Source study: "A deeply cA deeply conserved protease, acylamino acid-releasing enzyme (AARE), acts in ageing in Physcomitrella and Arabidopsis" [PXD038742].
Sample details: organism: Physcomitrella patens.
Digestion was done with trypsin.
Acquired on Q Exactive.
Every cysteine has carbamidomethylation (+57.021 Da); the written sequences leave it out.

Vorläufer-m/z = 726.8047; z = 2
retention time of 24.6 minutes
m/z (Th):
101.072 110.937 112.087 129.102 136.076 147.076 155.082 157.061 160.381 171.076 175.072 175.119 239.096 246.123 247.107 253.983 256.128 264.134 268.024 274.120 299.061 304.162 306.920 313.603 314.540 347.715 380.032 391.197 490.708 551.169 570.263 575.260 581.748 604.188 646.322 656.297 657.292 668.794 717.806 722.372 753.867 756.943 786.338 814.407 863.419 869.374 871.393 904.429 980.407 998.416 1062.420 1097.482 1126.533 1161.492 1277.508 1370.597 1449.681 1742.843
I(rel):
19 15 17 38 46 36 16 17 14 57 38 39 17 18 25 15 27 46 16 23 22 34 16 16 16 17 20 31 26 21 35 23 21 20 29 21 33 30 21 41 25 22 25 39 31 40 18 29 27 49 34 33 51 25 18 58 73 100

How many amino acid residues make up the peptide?
Number of residues: 11.

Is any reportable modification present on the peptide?
Yes, this peptide has oxidation on M5.

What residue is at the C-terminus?
It is arginine (R).

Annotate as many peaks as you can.
a_1 (101.072), immonium R-17 (112.087), immonium Y (136.076), y_1 (175.119), a_2 (264.134), b_2-18 (274.120), y_2 (304.162), b_3 (391.197), y_4 (570.263), y_5 (657.292), prec-18^2 (717.806), y_6 (786.338), y_7-64 (869.374), y_8-64 (998.416), y_8 (1062.420), y_9-64 (1097.482), y_9 (1161.492)

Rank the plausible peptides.
QYVEM(+15.99)ESHEER
Confidence: very strong